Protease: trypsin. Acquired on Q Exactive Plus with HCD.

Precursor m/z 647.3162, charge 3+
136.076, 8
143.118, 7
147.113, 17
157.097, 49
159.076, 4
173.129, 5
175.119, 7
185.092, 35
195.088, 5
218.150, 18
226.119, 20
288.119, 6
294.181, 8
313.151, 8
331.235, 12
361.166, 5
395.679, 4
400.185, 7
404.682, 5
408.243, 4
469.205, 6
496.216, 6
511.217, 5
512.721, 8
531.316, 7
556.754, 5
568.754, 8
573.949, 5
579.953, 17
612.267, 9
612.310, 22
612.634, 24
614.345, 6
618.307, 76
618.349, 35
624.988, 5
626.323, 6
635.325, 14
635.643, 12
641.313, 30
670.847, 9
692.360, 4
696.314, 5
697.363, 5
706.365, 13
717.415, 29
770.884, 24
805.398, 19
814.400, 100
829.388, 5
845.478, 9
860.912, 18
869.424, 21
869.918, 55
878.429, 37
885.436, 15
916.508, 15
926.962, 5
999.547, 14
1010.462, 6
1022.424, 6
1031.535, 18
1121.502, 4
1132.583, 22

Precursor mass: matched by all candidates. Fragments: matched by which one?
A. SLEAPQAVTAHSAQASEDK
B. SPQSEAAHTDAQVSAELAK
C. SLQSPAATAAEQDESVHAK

SPQSEAAHTDAQVSAELAK (B). The counts of b and y ions that match are 4 for A, 23 for B and 3 for C.

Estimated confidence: 0.99
Fragment ions:
| m/z | ion |
|---|---|
| 147.113 | y1+ |
| 218.150 | y2+ |
| 331.235 | y3+ |
| 531.316 | y5+ |
| 618.349 | y6+ |
| 717.415 | y7+ |
| 845.478 | y8+ |
| 916.508 | y9+ |
| 1031.535 | y10+ |
| 1132.583 | y11+ |
| 635.325 | y12++ |
| 670.847 | y13++ |
| 706.365 | y14++ |
| 770.884 | y15++ |
| 814.400 | y16++ |
| 878.429 | y17++ |
| 926.962 | y18++ |
| 618.307 | y18+++ |
| 185.092 | b2+ |
| 313.151 | b3+ |
| 400.185 | b4+ |
| 404.682 | b8++ |
| 512.721 | b10++ |
| 612.267 | b12++ |
| 626.323 | y12-H2O++ |
| 697.363 | y14-H2O++ |
| 805.398 | y16-H2O++ |
| 869.424 | y17-H2O++ |
| 869.918 | y17-NH3++ |
| 511.217 | b5-H2O+ |
| 395.679 | b8-H2O++ |
| 696.314 | b14-H2O++ |
| 157.097 | a2+ |
| 641.313 | p-H2O+++ |
| 159.076 | SA internal |
| 226.119 | PQ internal |
| 288.119 | SEA internal |